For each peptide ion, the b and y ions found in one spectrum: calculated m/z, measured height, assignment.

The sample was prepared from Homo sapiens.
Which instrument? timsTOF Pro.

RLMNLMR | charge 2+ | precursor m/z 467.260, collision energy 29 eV
306.159 25 y2
401.233 58 b3
419.243 30 y3
515.276 100 b4
533.286 34 y4
628.360 46 b5
664.327 29 y5
759.400 13 b6
777.411 26 y6

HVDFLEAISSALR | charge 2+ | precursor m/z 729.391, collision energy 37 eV
237.135 48 b2
288.203 63 y2
352.162 46 b3
359.240 20 y3
446.272 28 y4
499.230 59 b4
533.304 78 y5
612.314 62 b5
646.388 38 y6
717.425 39 y7
741.357 51 b6
812.394 37 b7
846.468 100 y8
925.478 38 b8
959.552 32 y9
1012.510 18 b9
1106.620 45 y10
1221.647 38 y11
1320.716 22 y12

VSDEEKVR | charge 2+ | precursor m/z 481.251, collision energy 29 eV
274.187 21 y2
402.282 50 y3
431.177 24 b4
531.325 65 y4
660.367 36 y5
688.315 18 b6
775.394 45 y6
787.383 8 b7
862.427 100 y7

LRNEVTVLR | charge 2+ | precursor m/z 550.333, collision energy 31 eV
384.235 100 b3
387.271 52 y3
488.319 67 y4
513.278 60 b4
587.388 33 y5
612.346 45 b5
713.394 16 b6
716.430 56 y6
812.462 32 b7
830.473 85 y7
925.547 13 b8

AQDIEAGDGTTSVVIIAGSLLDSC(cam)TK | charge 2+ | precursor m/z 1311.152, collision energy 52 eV
248.160 84 y2
315.130 53 b3
408.191 55 y3
428.214 62 b4
495.223 24 y4
557.257 26 b5
610.250 12 y5
628.294 44 b6
685.315 40 b7
723.334 100 y6
800.342 11 b8
836.418 51 y7
923.450 23 y8
958.411 53 b10
980.472 49 y9
1051.509 80 y10
1059.459 55 b11
1146.491 12 b12
1164.593 25 y11
1245.559 24 b13
1277.677 25 y12
1344.628 59 b14
1376.745 59 y13
1457.712 12 b15
1641.833 33 b17

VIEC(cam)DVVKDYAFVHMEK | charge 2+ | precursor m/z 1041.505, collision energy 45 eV
276.155 22 y2
407.196 35 y3
544.255 100 y4
617.260 39 b5
643.323 39 y5
716.328 44 b6
790.392 34 y6
815.397 22 b7
861.429 11 y7
943.492 32 b8
1024.492 21 y8
1058.519 21 b9
1139.519 48 y9
1221.582 59 b10
1267.614 39 y10
1292.619 36 b11
1580.778 25 y13

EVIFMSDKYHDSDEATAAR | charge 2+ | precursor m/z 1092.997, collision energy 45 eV
342.202 28 b3
489.271 16 b4
618.321 45 y6
820.380 29 y8
935.406 100 y9
1072.465 27 y10
1363.624 46 y12